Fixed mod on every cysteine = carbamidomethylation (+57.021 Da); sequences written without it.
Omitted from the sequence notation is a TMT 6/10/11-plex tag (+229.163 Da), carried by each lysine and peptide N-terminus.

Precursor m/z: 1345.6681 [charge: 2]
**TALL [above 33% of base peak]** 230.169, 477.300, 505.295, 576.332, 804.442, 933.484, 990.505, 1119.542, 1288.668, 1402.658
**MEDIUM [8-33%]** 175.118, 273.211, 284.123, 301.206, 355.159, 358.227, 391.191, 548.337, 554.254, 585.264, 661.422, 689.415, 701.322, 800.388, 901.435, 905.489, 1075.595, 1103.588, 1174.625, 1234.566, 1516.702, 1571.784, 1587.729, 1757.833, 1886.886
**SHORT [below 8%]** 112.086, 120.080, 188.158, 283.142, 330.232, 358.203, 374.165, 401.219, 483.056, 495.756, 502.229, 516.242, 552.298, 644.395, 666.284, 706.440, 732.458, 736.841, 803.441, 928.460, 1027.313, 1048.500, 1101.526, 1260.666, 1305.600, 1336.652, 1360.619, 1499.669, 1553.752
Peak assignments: 175.118 -> y1, 391.191 -> y3, 554.254 -> y4, 701.322 -> y5, 800.388 -> y6, 901.435 -> y7, 1048.500 -> y8, 1119.542 -> y9, 1234.566 -> y10, 1305.600 -> y11, 1402.658 -> y12, 1516.702 -> y13, 1587.729 -> y14, 1757.833 -> y16, 1886.886 -> y17, 301.206 -> b1, 358.227 -> b2, 505.295 -> b3, 576.332 -> b4, 689.415 -> b5, 804.442 -> b6, 933.484 -> b7, 990.505 -> b8, 1103.588 -> b9, 1174.625 -> b10, 1288.668 -> b11, 1571.784 -> b14, 374.165 -> y3-NH3, 1101.526 -> y9-H2O, 1499.669 -> y13-NH3, 273.211 -> a1, 330.232 -> a2, 477.300 -> a3, 548.337 -> a4, 661.422 -> a5, 905.489 -> a7, 1075.595 -> a9, 1260.666 -> a11, 1336.652 -> prec-H2O++, 284.123 -> internal PAD, 355.159 -> internal PADA, 502.229 -> internal PADAF, 112.086 -> imm R-NH3, 120.080 -> imm F, 230.169 -> whole tag
Top hit: AGFALDEGLANPADAFTVFYSER, confident
Modified residues: only the fixed ones | Elemental formula: C120[13C]4H181N28[15N]O38 | Theoretical neutral mass: 2689.3227 Da | Share of listed intensity explained: 92% | Bond coverage: 21 of 22 | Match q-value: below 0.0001 | Protein match: N-acyl-aliphatic-L-amino acid amidohydrolase (GFUS, A0ABI8A0W7)

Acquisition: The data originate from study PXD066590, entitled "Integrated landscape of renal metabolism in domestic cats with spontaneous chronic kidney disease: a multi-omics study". Taxon: Felis catus. The sample: material: kidney cortex. Digest: trypsin. Which instrument? Orbitrap Fusion Lumos.